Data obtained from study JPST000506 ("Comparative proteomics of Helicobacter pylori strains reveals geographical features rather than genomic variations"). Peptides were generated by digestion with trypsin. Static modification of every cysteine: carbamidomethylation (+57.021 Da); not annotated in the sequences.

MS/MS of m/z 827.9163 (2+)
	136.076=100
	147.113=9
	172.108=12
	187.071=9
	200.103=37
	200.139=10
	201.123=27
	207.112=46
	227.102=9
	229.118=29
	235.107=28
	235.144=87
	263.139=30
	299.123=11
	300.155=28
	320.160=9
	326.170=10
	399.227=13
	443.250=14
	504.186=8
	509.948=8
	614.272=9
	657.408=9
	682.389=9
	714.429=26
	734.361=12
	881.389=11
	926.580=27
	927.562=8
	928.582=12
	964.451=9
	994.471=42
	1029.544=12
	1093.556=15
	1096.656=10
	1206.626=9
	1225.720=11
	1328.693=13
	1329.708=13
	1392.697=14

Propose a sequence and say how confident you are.
YVGELVLM[Oxidation]SEEELK, 99%

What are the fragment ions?
136.08 immonium Y, 147.11 y1+, 187.07 int GE, 235.14 a2+, 263.14 b2+, 300.16 int GEL, 320.16 b3+, 399.23 int VGEL, 734.36 y6+, 881.39 y7+, 994.47 y8+, 1029.54 y9-CH4SO+, 1093.56 y9+, 1206.63 y10+, 1328.69 y12-CH4SO+, 1392.70 y12+

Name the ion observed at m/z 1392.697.
m/z 1392.697 is assigned as y12+, that is, the last 12 residues (GELVLMSEEELK), charge 1+.

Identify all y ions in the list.
y1, y6, y7, y8, y9, y10 and y12.